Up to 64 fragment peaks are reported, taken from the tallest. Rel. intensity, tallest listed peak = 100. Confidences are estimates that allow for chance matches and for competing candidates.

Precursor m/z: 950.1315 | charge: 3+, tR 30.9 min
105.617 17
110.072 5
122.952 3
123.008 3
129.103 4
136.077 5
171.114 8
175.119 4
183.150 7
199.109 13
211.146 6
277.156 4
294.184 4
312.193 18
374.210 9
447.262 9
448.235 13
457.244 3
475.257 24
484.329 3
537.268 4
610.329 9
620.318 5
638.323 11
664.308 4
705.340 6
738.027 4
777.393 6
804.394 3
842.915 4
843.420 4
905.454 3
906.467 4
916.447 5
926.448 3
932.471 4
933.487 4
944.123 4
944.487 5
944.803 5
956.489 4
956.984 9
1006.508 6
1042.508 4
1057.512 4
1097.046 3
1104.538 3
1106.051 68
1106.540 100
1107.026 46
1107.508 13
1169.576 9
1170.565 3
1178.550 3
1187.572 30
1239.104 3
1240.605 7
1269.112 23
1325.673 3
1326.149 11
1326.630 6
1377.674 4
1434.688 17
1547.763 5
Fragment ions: 175.119 y1 | 448.235 y4 | 705.340 y7 | 804.394 y8 | 905.454 y9 | 1006.508 y10 | 1169.576 y11 | 1240.605 y12 | 1377.674 y13 | 1434.688 y14 | 1547.763 y15 | 842.915 y16^2+ | 956.489 y18^2+ | 1057.512 y20^2+ | 1106.051 y21^2+ | 1187.572 y22^2+ | 1269.112 y23^2+ | 916.447 y25^3+ | 199.109 b2 | 312.193 b3 | 475.257 b4 | 638.323 b5 | 1097.046 y21-18^2+ | 1178.550 y22-18^2+ | 294.184 b3-18 | 457.244 b4-18 | 620.318 b5-18 | 171.114 a2 | 447.262 a4 | 610.329 a5 | 944.123 precursor-18^3+ | 183.150 int(PI-28) | 211.146 int(PI) | 277.156 int(IY) | 374.210 int(PIY) | 664.308 int(PSDNLH) | 110.072 imm(H) | 136.077 imm(Y) | 843.420 y16^2+ 13C | 956.984 y18^2+ 13C
Peptide candidates:
  TPIYYPSDNLHIGHAYTTVAADAMAR [99%]
PTMs: none; Calculated mass: 2847.3650 Da; Precursor error: +2.7 ppm; Bond coverage: 19 of 25; Precursor neutral mass: 2847.373 Da; Cleavage: one end was not made by the enzyme; Order taken from the database: S7-D8, N9-L10, A20-D22, A23-A25

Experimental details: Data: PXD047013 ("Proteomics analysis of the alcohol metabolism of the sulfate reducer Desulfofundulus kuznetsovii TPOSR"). Derived from Desulfofundulus sp. TPOSR. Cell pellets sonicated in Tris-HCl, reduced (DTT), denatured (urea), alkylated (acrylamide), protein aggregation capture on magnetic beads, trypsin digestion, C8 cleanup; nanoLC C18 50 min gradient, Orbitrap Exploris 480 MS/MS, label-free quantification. Digestion: trypsin. Run on Orbitrap Exploris 480, fragmented with HCD.